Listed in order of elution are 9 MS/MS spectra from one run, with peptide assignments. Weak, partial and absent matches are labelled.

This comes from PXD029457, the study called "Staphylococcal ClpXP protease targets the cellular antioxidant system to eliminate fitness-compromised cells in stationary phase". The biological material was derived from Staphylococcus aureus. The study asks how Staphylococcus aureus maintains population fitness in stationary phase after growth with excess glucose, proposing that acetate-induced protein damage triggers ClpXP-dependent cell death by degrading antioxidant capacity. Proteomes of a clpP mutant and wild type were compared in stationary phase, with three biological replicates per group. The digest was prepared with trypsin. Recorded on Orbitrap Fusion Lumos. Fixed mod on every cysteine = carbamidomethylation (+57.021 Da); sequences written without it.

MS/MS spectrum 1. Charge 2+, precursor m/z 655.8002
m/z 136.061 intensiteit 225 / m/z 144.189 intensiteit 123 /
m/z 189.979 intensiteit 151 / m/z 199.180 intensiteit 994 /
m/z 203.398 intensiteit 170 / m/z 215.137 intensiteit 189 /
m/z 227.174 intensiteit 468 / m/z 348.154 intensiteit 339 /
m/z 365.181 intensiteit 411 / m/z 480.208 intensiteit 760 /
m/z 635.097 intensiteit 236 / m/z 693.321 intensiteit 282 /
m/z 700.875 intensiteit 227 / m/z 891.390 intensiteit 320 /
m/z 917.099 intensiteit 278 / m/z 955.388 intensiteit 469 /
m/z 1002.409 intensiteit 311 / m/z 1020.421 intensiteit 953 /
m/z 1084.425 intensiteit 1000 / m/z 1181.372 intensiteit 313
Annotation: 365.181: y2 +W(+31.99)K, 480.208: y3 +D, 693.321: y5 +NV, 955.388: y7 +DM(+15.99), 1084.425: y8 +E, 227.174: b2 +IL, 348.154: y2-17, 1020.421: y8-64, 199.180: a2
Peptide candidates: {"ILEDM(+15.99)NVDW(+31.99)K": "90%"}

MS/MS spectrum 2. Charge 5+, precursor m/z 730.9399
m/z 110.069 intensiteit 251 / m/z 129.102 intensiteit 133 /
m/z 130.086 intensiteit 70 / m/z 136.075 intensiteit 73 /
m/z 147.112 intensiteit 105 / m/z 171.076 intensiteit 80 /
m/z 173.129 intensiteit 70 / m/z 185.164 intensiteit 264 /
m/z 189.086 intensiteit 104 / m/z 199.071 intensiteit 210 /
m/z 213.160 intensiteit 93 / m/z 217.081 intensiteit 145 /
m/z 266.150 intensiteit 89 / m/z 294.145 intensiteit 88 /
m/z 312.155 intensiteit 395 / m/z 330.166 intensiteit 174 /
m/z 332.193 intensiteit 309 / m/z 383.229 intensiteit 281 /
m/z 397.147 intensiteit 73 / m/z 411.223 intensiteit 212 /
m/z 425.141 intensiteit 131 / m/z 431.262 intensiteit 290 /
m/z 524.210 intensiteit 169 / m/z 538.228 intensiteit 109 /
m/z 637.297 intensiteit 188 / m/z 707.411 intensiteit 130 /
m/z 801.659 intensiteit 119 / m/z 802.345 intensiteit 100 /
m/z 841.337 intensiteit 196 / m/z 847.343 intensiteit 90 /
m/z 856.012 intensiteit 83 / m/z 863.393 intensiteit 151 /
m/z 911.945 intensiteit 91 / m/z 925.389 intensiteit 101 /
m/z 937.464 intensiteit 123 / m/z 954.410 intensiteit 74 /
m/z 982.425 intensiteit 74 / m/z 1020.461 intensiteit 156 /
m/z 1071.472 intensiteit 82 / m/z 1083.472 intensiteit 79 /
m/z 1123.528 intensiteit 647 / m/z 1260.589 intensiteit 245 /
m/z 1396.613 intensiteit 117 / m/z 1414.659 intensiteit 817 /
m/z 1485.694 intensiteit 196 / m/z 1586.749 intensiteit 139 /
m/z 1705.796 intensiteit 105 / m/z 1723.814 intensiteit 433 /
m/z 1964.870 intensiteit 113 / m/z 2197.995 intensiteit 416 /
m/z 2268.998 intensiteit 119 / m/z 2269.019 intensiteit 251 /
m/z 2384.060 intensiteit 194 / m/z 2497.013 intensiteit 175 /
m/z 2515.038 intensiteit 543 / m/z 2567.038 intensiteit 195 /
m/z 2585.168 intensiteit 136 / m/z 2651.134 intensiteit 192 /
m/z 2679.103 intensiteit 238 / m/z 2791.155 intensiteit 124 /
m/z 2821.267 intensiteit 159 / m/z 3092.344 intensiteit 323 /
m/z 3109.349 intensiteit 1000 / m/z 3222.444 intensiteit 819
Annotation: 147.112: y1 +K, 332.193: y3 +GQ, 431.262: y4 +V, 707.411: y6 +YI, 937.464: y8 +DD, 1123.528: y10 +GE, 1260.589: y11 +H, 1414.659: y13 +PG, 1485.694: y14 +A, 1586.749: y15 +T, 1723.814: y16 +H, 911.945: y17^2 +V, 1020.461: y19^2 +GC, 2197.995: y21 +GT, 2269.019: y22 +A, 2384.060: y23 +D, 3109.349: y30, 3222.444: y31 +I, 217.081: b2 +ES, 330.166: b3 +L, 2585.168: b26, 129.102: y1-18, 130.086: y1-17, 1705.796: y16-18, 1964.870: y18-18, 3092.344: y30-17, 199.071: b2-18, 312.155: b3-18, 411.223: b4-18, 189.086: a2, 185.164: int(LV-28), 213.160: int(LV), 425.141: int(N(+0.98)GDH), 110.069: imm. H, 136.075: imm. Y
Peptide candidates: {"ESLVIN(+0.98)GDHVTTDAGTGCVHTAPGHGEDDYIVGQK": "90%"}

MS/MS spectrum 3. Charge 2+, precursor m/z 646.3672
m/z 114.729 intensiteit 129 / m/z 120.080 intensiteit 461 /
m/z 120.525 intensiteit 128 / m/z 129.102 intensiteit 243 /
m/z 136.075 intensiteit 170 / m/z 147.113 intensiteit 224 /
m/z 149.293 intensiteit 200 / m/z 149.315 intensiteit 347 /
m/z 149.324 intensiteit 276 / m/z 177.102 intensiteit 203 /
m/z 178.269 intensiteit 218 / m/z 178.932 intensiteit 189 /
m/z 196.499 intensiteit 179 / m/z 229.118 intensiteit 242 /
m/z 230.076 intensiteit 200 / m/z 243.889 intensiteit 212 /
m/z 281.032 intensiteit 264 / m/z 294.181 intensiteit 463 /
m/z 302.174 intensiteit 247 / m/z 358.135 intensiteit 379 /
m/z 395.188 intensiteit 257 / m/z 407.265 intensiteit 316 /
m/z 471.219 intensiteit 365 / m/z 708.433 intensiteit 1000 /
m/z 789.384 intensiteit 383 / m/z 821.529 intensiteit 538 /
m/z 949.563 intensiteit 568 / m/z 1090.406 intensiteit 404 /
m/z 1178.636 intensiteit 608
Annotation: 147.113: y1 +K, 294.181: y2 +F, 407.265: y3 +I, 708.433: y6 +TSI, 949.563: y8 +QI, 1178.636: y10 +N(+0.98)N, 229.118: b2 +LN(+0.98), 471.219: b4 +NQ, 129.102: y1-18, 230.076: int(N(+0.98)N), 358.135: int(N(+0.98)NQ), 120.080: imm. F
Peptide candidates: {"LN(+0.98)NQITSIIFK": "99%"}

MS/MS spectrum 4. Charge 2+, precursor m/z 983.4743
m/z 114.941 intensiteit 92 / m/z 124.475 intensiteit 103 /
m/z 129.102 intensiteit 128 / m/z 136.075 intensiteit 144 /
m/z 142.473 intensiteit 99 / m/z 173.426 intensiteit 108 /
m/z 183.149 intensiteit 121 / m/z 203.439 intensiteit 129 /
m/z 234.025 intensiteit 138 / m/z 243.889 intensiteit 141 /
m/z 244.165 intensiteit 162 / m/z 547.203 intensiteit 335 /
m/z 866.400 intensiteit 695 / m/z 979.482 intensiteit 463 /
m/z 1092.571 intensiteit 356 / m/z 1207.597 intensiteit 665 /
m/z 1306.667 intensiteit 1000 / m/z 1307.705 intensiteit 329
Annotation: 866.400: y7, 979.482: y8 +L, 1092.571: y9 +L, 1207.597: y10 +D, 1306.667: y11 +V, 547.203: b5, 136.075: imm. Y
Peptide candidates: {"SSDQEIVDLLGDNEYLR": "90%"}

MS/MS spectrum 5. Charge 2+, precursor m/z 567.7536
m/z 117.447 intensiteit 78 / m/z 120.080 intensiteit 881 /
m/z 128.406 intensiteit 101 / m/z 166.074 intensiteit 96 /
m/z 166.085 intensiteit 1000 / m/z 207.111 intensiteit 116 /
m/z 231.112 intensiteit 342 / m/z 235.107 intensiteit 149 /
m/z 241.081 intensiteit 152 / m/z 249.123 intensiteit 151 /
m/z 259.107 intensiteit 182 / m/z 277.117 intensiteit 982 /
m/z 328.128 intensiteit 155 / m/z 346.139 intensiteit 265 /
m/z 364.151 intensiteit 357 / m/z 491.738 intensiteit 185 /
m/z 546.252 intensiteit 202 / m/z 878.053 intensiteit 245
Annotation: 166.085: y1 +F, 277.117: b2 +EF, 364.151: b3 +S, 259.107: b2-18, 346.139: b3-18, 546.252: b5-18, 249.123: a2, 207.111: int(FS-28), 235.107: int(FS), 120.080: imm. F
Peptide candidates: {"EFSISFEEF": "65%", "none of these": "35%"}

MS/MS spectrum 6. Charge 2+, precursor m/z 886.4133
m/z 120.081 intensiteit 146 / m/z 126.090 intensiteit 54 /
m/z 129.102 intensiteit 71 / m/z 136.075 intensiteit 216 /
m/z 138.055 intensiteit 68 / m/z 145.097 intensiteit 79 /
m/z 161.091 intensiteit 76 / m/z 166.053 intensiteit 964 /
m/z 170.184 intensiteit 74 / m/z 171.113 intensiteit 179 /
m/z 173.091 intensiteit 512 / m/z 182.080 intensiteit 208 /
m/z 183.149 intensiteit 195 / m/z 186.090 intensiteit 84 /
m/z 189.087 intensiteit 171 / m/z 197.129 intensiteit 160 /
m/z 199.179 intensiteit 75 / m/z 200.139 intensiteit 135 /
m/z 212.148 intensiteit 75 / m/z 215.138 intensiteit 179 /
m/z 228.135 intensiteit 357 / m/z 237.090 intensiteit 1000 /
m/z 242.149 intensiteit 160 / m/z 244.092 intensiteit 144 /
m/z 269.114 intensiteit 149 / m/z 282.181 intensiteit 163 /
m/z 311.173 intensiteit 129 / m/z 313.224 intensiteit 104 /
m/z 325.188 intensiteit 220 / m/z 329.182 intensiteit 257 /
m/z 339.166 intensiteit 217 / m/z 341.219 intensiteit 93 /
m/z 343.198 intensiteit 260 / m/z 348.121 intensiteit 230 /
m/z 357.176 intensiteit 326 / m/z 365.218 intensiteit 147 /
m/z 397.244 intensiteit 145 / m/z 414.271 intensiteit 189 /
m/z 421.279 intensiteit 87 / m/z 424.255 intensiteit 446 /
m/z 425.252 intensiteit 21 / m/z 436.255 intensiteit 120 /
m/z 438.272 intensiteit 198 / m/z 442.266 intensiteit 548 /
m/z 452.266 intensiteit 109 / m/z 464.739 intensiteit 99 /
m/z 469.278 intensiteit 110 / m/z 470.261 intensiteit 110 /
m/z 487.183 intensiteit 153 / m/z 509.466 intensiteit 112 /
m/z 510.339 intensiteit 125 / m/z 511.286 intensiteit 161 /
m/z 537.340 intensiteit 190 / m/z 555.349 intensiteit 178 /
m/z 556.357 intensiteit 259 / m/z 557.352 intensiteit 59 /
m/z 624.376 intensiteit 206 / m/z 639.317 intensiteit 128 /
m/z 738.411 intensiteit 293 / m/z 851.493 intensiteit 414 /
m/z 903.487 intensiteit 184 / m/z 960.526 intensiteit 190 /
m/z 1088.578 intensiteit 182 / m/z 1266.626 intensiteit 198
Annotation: 182.080: y1 +Y, 269.114: y2 +S, 357.176: b3 +EIN, 470.261: b4 +L, 339.166: b3-18, 639.317: b5-17, 215.138: a2, 329.182: a3, 442.266: a4, 120.081: imm. F, 136.075: imm. Y
Peptide candidates: {"EINLWFNENEITSY": "55%", "none of these": "45%"}

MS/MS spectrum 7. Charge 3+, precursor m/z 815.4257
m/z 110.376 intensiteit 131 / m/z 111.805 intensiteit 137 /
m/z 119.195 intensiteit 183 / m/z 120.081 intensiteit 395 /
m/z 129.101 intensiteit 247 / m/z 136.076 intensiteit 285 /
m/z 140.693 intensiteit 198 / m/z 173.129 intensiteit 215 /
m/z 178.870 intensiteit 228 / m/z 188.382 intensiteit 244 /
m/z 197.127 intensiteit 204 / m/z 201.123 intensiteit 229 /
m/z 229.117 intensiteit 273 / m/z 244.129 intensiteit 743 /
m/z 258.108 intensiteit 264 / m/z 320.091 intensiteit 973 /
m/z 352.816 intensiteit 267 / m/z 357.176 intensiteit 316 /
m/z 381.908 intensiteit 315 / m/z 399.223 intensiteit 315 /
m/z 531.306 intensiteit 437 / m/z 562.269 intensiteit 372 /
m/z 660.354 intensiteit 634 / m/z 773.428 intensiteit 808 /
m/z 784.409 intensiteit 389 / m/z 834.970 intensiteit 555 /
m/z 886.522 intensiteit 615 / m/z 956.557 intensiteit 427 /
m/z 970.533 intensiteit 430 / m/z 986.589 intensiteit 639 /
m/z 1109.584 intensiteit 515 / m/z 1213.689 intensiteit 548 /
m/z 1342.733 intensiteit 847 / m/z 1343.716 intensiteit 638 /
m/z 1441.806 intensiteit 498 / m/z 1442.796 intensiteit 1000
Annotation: 531.306: y4, 660.354: y5 +E, 773.428: y6 +I, 886.522: y7 +I, 1213.689: y10 +DIV, 1342.733: y11 +E, 1441.806: y12 +V, 320.091: b3 +DGM(+15.99), 357.176: int(LQD)
Peptide candidates: {"DGM(+15.99)VNLQDIVEDIVIIEKPMR with an M+1 precursor": "90%"}

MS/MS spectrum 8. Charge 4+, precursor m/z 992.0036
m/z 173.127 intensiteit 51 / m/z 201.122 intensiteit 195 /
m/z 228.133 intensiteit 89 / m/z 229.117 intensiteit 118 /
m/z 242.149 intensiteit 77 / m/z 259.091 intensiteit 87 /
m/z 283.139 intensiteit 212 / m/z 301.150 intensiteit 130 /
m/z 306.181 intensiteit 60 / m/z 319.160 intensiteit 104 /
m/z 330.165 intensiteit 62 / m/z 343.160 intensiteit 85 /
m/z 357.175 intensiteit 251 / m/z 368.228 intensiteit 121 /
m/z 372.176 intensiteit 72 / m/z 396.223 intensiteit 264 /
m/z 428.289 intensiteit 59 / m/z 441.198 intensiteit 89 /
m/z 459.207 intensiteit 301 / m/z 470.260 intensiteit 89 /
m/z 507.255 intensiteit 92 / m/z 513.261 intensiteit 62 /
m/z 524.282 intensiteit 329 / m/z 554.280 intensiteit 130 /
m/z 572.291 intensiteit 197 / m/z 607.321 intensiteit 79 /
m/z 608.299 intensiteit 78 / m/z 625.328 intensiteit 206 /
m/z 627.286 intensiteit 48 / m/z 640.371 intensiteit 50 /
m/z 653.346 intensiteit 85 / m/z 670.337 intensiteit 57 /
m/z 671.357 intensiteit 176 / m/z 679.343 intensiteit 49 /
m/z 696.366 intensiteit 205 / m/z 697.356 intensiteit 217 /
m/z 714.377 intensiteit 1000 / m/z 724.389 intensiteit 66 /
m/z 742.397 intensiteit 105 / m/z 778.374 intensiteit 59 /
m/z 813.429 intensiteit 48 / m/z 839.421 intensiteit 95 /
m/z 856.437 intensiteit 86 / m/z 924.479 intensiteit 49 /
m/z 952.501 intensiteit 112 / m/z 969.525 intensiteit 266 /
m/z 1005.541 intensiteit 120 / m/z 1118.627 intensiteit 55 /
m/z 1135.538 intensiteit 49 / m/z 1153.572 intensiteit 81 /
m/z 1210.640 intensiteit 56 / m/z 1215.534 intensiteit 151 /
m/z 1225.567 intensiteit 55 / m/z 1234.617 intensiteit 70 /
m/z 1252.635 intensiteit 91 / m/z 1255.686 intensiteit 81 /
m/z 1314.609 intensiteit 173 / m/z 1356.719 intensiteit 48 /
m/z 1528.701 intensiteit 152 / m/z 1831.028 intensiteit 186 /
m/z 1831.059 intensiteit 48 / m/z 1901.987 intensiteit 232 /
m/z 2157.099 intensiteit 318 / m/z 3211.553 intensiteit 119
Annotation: 396.223: y7^2, 1005.541: y9 +VD, 1118.627: y10 +I, 1255.686: y11 +H, 1356.719: y12 +T, 1901.987: y17, 2157.099: y20 +PGT, 229.117: b2 +DI, 357.175: b3 +Q, 470.260: b4 +I, 640.371: b6 +LG, 201.122: a2, 228.133: int(GIG), 330.165: int(DLT), 459.207: int(DLTE)
Peptide candidates: {"DIQILGIGEN(+0.98)GHIGFNEPGTPFDSVTHIVDLTESTIK": "60%", "DIQILGIGENGHIGFN(+0.98)EPGTPFDSVTHIVDLTESTIK": "10%", "DIQILGIGENGHIGFNEPGTPFDSVTHIVDLTESTIK with an M+1 precursor": "5%", "none of these": "25%"}

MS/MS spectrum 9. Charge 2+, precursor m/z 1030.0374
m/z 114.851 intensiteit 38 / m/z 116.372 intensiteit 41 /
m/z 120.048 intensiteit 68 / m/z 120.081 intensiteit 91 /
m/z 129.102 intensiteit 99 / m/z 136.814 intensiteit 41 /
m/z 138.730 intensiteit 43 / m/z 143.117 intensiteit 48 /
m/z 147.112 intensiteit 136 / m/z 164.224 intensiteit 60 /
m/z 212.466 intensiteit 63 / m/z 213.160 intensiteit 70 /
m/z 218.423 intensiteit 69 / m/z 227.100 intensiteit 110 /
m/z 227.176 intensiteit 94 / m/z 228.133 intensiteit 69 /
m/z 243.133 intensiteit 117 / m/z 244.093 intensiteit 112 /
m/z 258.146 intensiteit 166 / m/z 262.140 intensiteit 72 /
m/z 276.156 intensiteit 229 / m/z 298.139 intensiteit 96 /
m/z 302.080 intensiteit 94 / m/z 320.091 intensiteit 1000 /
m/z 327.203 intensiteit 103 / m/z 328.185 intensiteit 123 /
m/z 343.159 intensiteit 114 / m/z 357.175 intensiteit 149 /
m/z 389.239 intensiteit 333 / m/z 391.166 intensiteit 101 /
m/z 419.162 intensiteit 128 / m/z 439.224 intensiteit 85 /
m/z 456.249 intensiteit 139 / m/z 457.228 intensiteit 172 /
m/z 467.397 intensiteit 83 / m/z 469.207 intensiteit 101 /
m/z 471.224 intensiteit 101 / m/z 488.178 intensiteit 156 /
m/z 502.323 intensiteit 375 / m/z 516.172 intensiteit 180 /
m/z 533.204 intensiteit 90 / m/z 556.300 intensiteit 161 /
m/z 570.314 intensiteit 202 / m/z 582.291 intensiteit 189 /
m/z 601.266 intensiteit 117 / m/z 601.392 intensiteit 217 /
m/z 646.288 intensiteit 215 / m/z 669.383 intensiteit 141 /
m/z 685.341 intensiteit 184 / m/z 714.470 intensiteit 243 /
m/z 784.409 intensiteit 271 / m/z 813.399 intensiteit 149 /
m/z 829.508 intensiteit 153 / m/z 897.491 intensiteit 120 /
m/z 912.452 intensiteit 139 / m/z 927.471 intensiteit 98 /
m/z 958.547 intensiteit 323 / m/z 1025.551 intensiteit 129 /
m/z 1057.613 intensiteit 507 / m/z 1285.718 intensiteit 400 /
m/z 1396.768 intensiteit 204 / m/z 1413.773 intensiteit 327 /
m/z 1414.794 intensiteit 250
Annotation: 147.112: y1 +K, 276.156: y2 +E, 389.239: y3 +I, 502.323: y4 +I, 601.392: y5 +V, 714.470: y6 +I, 829.508: y7 +D, 958.547: y8 +E, 1057.613: y9 +V, 1285.718: y11 +DI, 1413.773: y12 +Q, 320.091: b3 +DGM(+15.99), 419.162: b4 +V, 533.204: b5 +N, 646.288: b6 +L, 129.102: y1-18, 258.146: y2-18, 1396.768: y12-17, 302.080: b3-18, 469.207: b5-64, 516.172: b5-17, 582.291: b6-64, 391.166: a4, 213.160: int(IV), 227.176: int(II), 228.133: int(NL), 243.133: int(IE), 244.093: int(QD), 327.203: int(VNL), 328.185: int(DIV), 357.175: int(LQD), 457.228: int(DIVE)
Peptide candidates: {"DGM(+15.99)VNLQDIVEDIVIIEK": "99%"}